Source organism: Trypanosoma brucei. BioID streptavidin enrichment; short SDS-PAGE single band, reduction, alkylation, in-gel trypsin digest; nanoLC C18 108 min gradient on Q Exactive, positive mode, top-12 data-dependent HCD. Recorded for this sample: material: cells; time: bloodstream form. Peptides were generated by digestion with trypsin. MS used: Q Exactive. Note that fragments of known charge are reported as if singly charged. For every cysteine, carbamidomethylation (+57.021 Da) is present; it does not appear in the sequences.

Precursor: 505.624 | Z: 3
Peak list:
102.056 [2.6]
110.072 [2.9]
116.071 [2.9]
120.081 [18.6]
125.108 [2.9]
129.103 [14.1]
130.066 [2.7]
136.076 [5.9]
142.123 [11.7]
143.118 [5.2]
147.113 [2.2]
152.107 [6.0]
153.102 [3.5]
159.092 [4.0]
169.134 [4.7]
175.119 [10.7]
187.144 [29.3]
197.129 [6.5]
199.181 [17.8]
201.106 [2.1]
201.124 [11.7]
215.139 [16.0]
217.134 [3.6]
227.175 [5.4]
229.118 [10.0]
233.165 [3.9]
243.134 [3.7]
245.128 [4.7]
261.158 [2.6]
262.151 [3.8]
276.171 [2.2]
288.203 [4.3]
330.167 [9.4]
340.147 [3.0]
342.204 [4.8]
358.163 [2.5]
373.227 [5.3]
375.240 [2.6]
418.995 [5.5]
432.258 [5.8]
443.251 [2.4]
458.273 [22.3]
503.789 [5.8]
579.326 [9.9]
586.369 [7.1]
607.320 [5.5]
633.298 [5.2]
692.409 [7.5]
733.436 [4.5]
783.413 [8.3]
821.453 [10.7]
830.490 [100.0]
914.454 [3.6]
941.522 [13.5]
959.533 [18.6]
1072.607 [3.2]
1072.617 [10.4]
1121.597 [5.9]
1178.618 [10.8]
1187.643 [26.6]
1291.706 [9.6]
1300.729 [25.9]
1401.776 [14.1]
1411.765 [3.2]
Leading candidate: LTLDIEPFKPVSR
Chance of being right: 99%
Formula: C70H115N17O20
Intensity explained: 64%
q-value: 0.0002
Precursor neutral mass: 1513.850 Da
Fragment assignments: 175.119 (y1) | 262.151 (y2) | 458.273 (y4) | 586.369 (y5) | 733.436 (y6) | 830.490 (y7) | 959.533 (y8) | 1072.617 (y9) | 1187.643 (y10) | 1300.729 (y11) | 1401.776 (y12) | 215.139 (b2) | 443.251 (b4) | 245.128 (y2-NH3) | 941.522 (y8-H2O) | 197.129 (b2-H2O) | 187.144 (a2) | 201.124 (int(LD-CO)) | 229.118 (int(LD)) | 243.134 (int(IE)) | 276.171 (int(FK)) | 330.167 (int(TLD)) | 342.204 (int(LDI)) | 358.163 (int(DIE)) | 373.227 (int(PFK)) | 102.056 (imm(E)) | 120.081 (imm(F))